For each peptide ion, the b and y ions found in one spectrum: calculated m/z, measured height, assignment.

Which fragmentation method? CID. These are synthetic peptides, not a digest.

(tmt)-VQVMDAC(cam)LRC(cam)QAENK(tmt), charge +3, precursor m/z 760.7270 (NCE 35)
<peaks>
  329.239  400 (b1)
  376.276  500 (y1)
  457.297  500 (b2)
  489.747  200 (y6++)
  490.319  500 (y2)
  556.366  300 (b3)
  619.361  300 (y3)
  624.340  200 (y8++)
  651.847  300 (b9++)
  687.406  300 (b4)
  690.398  600 (y4)
  704.355  300 (y9++)
  731.862  700 (b10++)
  739.874  9999 (y10++)
  795.891  200 (b11++)
  797.387  200 (y11++)
  802.433  2199 (b5)
  818.457  200 (y5)
  831.410  300 (b12++)
  862.908  600 (y12++)
  873.470  300 (b6)
  895.931  500 (b13++)
  912.442  500 (y13++)
  952.953  500 (b14++)
  976.471  1200 (y14++)
  978.488  400 (y6)
  1033.501  400 (b7)
  1146.585  100 (b8)
</peaks>

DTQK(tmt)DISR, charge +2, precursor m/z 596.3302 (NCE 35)
<peaks>
  175.119  300 (y1)
  245.635  200 (y4++)
  262.151  100 (y2)
  345.140  300 (b3)
  375.235  2500 (y3)
  424.264  200 (y5++)
  465.758  100 (b6++)
  488.293  300 (y6++)
  490.262  200 (y4)
  509.274  200 (b7++)
  538.817  9999 (y7++)
  702.398  400 (b4)
  817.425  2600 (b5)
  930.509  300 (b6)
  1017.541  600 (b7)
</peaks>

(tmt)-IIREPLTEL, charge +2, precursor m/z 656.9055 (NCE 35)
<peaks>
  343.254  1800 (b1)
  362.192  600 (y3)
  371.245  1400 (b4++)
  419.771  600 (b5++)
  429.240  300 (y7++)
  456.338  1200 (b2)
  475.276  200 (y4)
  476.313  1999 (b6++)
  485.782  600 (y8++)
  526.837  3601 (b7++)
  572.329  1600 (y5)
  591.358  9999 (b8++)
  612.439  1200 (b3)
  701.372  100 (y6)
  741.482  2400 (b4)
  857.473  1200 (y7)
  951.619  1600 (b6)
  970.557  3200 (y8)
  1052.667  900 (b7)
  1181.709  400 (b8)
</peaks>

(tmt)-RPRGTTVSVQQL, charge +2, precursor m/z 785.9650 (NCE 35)
<peaks>
  386.271  1708 (b1)
  499.309  488 (b7++)
  542.825  488 (b8++)
  574.320  488 (y5)
  592.359  1219 (b9++)
  639.425  1463 (b3)
  656.388  2683 (b10++)
  673.388  244 (y6)
  696.447  244 (b4)
  720.418  9999 (b11++)
  1185.659  4145 (y11)
</peaks>

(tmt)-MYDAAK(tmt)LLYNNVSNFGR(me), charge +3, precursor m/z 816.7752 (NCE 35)
<peaks>
  361.211  800 (b1)
  393.224  200 (y3)
  507.267  200 (y4)
  524.274  500 (b2)
  542.762  200 (y9++)
  569.820  2400 (b6++)
  594.299  1200 (y5)
  626.362  4899 (b7++)
  639.301  6201 (b3)
  682.904  6401 (b8++)
  693.368  600 (y6)
  710.338  600 (b4)
  764.436  3000 (b9++)
  781.375  700 (b5)
  807.411  700 (y7)
  821.457  700 (b10++)
  834.475  800 (y12++)
  869.994  500 (y13++)
  878.479  2900 (b11++)
  905.512  9999 (y14++)
  921.454  2099 (y8)
  928.013  2099 (b12++)
  963.026  900 (y15++)
  971.529  900 (b13++)
  1028.551  1100 (b14++)
  1044.557  2500 (y16++)
  1084.517  2800 (y9)
  1102.085  600 (b15++)
  1130.595  1000 (b16++)
  1138.633  1800 (b6)
  1197.601  1500 (y10)
  1251.717  100 (b7)
  1310.685  900 (y11)
  1364.801  200 (b8)
</peaks>

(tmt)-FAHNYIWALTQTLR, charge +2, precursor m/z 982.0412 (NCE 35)
<peaks>
  377.239  4099 (b1)
  389.251  200 (y3)
  448.276  5400 (b2)
  517.309  700 (y4)
  581.306  800 (b7++)
  585.335  3701 (b3)
  616.824  4399 (b8++)
  618.357  2800 (y5)
  673.366  1899 (b9++)
  689.878  300 (y11++)
  699.378  6000 (b4)
  723.890  600 (b10++)
  731.441  2400 (y6)
  758.407  1200 (y12++)
  787.919  400 (b11++)
  793.926  700 (y13++)
  802.478  4699 (y7)
  838.443  500 (b12++)
  862.441  9999 (b5)
  894.985  1000 (b13++)
  988.557  4899 (y8)
  1101.641  5600 (y9)
  1161.604  3200 (b7)
  1232.641  3100 (b8)
  1264.705  5400 (y10)
  1345.725  2099 (b9)
  1378.748  7597 (y11)
  1446.773  500 (b10)
  1515.807  4899 (y12)
  1574.832  500 (b11)
  1586.844  4199 (y13)
  1675.879  100 (b12)
  1788.964  800 (b13)
</peaks>

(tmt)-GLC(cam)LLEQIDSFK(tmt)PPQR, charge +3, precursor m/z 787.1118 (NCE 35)
<peaks>
  287.192  200 (b1)
  400.230  600 (y3)
  427.774  400 (y5++)
  497.283  4899 (y4)
  544.824  9999 (y7++)
  560.306  1100 (b3)
  602.338  800 (y8++)
  658.880  500 (y9++)
  673.390  3501 (b4)
  722.909  1000 (y10++)
  843.972  300 (y12++)
  854.541  900 (y5)
  900.514  500 (y13++)
  915.517  2099 (b6)
  932.026  4299 (b12++)
  980.530  900 (y14++)
  1001.609  500 (y6)
  1029.079  100 (b14++)
  1037.072  300 (y15++)
  1043.576  1200 (b7)
  1088.641  1000 (y7)
  1093.108  1700 (b15++)
  1156.660  500 (b8)
  1203.668  1200 (y8)
  1271.687  4099 (b9)
  1316.752  300 (y9)
  1358.719  100 (b10)
  1444.811  200 (y10)
  1505.787  200 (b11)
  1573.854  100 (y11)
</peaks>

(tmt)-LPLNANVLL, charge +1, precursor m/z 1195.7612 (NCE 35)
<peaks>
  343.254  400 (b1)
  440.307  100 (b2)
  553.391  800 (b3)
  667.434  1600 (b4)
  738.471  1800 (b5)
  852.514  5297 (b6)
  853.514  3701 (y8)
  951.582  9999 (b7)
  1064.667  9901 (b8)
</peaks>